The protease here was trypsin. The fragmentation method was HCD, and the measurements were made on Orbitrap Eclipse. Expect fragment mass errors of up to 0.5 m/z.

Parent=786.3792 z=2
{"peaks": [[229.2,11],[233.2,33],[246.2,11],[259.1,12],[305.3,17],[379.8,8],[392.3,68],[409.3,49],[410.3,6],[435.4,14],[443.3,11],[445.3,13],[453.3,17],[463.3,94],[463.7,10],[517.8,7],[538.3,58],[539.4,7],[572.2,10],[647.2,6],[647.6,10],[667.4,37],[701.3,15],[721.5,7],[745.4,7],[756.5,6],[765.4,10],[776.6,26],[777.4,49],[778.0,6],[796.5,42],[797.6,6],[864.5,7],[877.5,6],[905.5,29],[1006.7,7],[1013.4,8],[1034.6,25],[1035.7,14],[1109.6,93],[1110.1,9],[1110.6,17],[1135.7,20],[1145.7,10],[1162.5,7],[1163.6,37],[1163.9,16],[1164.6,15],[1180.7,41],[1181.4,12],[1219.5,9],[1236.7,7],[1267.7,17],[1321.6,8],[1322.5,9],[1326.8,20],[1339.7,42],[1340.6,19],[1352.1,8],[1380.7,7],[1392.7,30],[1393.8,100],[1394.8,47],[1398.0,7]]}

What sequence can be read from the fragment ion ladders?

The uncharged mass of the precursor at m/z 786.3792 (2+) is 1570.744 Da.

y ions, from the C-terminus, starting at water plus a proton (19.018):
y2 246.2: +227.2 = possibly A + R, or L/I + N, or Q + V (order not shown)
y3 409.3: +163.1 = Y
y4 538.3: +129.0 = E
y5 667.4: +129.1 = E
y6 796.5: +129.1 = E
y ion 1109.6: +313.1 = an unresolved gap
y ion 1180.7: +71.1 = A
From the last y ion to the whole peptide (MH+): 391.1 = S with the terminal +304.21

The b ions, taken from the N-terminus, build up from a proton (1.007):
b1 392.3: +391.3 = S with the terminal +304.21
b2 463.3: +71.0 = A
b4 647.6: +184.3 = possibly A + L/I, or P + S (order not shown)
b5 776.6: +129.0 = E
b6 905.5: +128.9 = E
b7 1034.6: +129.1 = E
b8 1163.6: +129.0 = E
b9 1326.8: +163.2 = Y
The whole peptide (MH+ - H2O) lies 226.9 above the last b ion, matching possibly A + R, or L/I + N, or Q + V (order not shown)

Partial sequence: (+304.21)-SA{184.3}EEEEY{227.2}.

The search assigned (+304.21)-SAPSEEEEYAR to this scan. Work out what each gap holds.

184.3 = PS (calculated 184.085)
227.2 = AR (calculated 227.138)
Peptide mass: 1570.744 Da (calculated).

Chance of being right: 99%
Assigned peaks: [(463.3, "b2"), (1109.6, "y9"), (392.3, "b1"), (538.3, "y4"), (409.3, "y3"), (777.4, "p-H2O++"), (796.5, "y6"), (1180.7, "y10"), (667.4, "y5"), (1163.6, "b8"), (905.5, "b6"), (776.6, "b5"), (1034.6, "b7"), (1326.8, "b9"), (1035.7, "b7 isotope"), (435.4, "a2"), (445.3, "b2-H2O"), (246.2, "y2"), (229.2, "y2-NH3"), (1145.7, "b8-H2O"), (647.6, "b4"), (1162.5, "y10-H2O"), (539.4, "y4 isotope"), (1380.7, "b10-NH3"), (1006.7, "a7"), (877.5, "a6"), (410.3, "y3 isotope"), (797.6, "y6 isotope")]